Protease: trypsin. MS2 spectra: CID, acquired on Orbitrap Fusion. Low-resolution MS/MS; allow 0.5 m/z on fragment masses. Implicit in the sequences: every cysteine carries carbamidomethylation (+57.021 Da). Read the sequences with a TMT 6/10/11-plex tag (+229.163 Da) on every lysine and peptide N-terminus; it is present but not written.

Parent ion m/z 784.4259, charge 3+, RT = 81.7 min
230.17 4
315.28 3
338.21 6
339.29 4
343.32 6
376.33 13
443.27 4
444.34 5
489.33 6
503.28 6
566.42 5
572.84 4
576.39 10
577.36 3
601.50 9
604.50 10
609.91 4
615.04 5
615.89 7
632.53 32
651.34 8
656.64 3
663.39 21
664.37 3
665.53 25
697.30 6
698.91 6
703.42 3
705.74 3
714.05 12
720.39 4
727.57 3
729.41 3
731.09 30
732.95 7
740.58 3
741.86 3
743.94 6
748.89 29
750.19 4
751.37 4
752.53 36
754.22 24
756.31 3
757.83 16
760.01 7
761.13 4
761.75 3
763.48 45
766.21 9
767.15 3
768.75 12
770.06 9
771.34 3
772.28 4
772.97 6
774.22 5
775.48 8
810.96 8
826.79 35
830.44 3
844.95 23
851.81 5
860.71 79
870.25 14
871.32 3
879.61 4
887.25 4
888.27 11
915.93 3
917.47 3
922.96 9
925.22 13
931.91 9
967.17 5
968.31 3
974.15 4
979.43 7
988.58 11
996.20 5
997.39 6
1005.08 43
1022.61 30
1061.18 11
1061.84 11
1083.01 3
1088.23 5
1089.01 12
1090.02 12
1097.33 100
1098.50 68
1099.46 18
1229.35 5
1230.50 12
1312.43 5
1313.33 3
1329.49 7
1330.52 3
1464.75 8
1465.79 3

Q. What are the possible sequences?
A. ICEVRPCGQPVYSSLK, 0.99

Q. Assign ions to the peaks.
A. 860.71 (y13++), 763.48 (b11++), 1005.08 (y15++), 826.79 (y5), 632.53 (b3), 1022.61 (y7), 665.53 (b9++), 844.95 (b12++), 663.39 (y4), 925.22 (y14++), 376.33 (y1), 714.05 (b10++), 888.27 (b13++), 988.58 (b15++), 604.50 (y9++), 576.39 (y3), 931.91 (b14++), 601.50 (b8++), 922.96 (b14-H2O++), 810.96 (y12++), 1464.75 (y11), 732.95 (y11++), 489.33 (y2), 343.32 (b1), 503.28 (b2), 315.28 (a1), 1465.79 (y11 M+1), 577.36 (y3 M+1), 664.37 (y4 M+1)

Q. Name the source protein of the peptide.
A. CCN family member 1 (CCN1, O00622), residues 266 to 281.

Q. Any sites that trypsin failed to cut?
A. The peptide contains none.

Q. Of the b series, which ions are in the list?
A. b1, b2, b3, b8, b9, b10, b11, b12, b13, b14 and b15.